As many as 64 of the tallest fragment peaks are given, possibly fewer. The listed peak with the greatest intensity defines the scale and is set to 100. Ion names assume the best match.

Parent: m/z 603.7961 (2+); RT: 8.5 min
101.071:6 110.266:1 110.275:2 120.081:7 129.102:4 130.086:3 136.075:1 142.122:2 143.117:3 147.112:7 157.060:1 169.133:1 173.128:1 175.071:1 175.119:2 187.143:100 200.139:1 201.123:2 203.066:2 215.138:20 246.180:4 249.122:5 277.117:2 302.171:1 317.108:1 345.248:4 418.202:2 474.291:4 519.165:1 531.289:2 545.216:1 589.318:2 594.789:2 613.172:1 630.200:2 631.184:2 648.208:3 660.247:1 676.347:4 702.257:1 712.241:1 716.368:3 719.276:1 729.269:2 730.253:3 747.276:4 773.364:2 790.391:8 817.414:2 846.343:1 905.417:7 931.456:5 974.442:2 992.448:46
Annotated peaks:
y1 147.112
y2 246.180
y3 345.248
y4 474.291
y5 589.318
y6 676.347
y7 790.391
y8 905.417
y9 992.448
b2 215.138
b3 302.171
y1-H2O 129.102
y1-NH3 130.086
y7-NH3 773.364
y9-H2O 974.442
a2 187.143
prec-H2O 2+ 594.789
LS-CO internal 173.128
SD-CO internal 175.071
LS internal 201.123
SD internal 203.066
SDN internal 317.108
Match: TLSDNSDEVVK
Reliability: confident
Modified residues: none; Molecular formula: C49H83N13O22; Calculated monoisotopic mass: 1205.5776 Da; Error: +0.1 ppm; Explained intensity: 75%; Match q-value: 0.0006; From protein: Vacuolar protein 14 C-terminal Fig4-binding domain-containing protein (DDB_G0289233, Q54HT3); Organism: Dictyostelium discoideum; Precursor neutral mass: 1205.578 Da

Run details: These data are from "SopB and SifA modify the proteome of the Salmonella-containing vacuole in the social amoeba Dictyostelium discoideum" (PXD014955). Species listed for the study: Dictyostelium discoideum and Salmonella enterica subsp. enterica serovar Typhimurium str. 14028S. Conditions of this sample: fraction: gel slice 4. Proteolysis was carried out with trypsin. Tandem mass spectra were obtained on Q Exactive by means of HCD fragmentation.